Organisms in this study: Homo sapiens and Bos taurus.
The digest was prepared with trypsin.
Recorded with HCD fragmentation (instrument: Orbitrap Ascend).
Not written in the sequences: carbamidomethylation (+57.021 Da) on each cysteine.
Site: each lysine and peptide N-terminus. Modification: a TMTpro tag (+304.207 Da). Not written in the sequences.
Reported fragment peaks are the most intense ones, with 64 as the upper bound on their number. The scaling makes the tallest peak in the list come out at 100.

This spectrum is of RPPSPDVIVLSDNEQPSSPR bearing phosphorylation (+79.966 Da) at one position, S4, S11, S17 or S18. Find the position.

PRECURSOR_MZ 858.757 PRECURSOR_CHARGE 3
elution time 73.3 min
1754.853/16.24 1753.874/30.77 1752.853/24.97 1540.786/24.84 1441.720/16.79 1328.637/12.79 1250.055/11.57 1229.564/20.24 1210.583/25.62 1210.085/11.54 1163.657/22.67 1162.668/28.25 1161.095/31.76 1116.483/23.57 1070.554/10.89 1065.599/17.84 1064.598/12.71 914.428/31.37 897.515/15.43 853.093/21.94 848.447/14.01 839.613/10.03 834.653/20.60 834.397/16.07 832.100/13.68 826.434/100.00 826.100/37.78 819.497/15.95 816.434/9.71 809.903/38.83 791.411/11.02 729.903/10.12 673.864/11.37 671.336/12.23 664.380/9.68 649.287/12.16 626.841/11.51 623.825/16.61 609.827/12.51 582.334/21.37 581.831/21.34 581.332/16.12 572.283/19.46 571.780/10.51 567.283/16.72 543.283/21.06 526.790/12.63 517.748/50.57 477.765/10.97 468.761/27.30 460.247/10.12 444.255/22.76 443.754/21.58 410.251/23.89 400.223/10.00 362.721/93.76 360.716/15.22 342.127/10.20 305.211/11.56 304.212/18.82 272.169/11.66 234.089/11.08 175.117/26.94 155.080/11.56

When tested against b6^2+ at 517.748, y14 at 1540.786 and y16 at 1752.853, the placement at S4 holds and the placement at S11 does not. What is seen for b6^2+ at 517.748, y8 at 914.428 and y16 at 1752.853 fits S4 and does not fit S17. Localization to S4 is in line with b6^2+ at 517.748, y8 at 914.428 and y16 at 1752.853; localization to S18 is not. Site assignment: S4 (RPPS(ph)PDVIVLSDNEQPSSPR).

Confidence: near certain
Annotation:
826.434	precursor-98^3+ 13C
362.721	b4-98^2+
517.748	b6^2+
826.100	precursor-98^3+
914.428	y8
468.761	b6-98^2+
175.117	y1
1752.853	y16
1540.786	y14
1116.483	y10
853.093	precursor-17^3+
543.283	y5
1229.564	y11
1441.720	y13
567.283	b7^2+
623.825	b8^2+
1328.637	y12
671.336	y6
272.169	y2
305.211	tag ion
729.903	b10^2+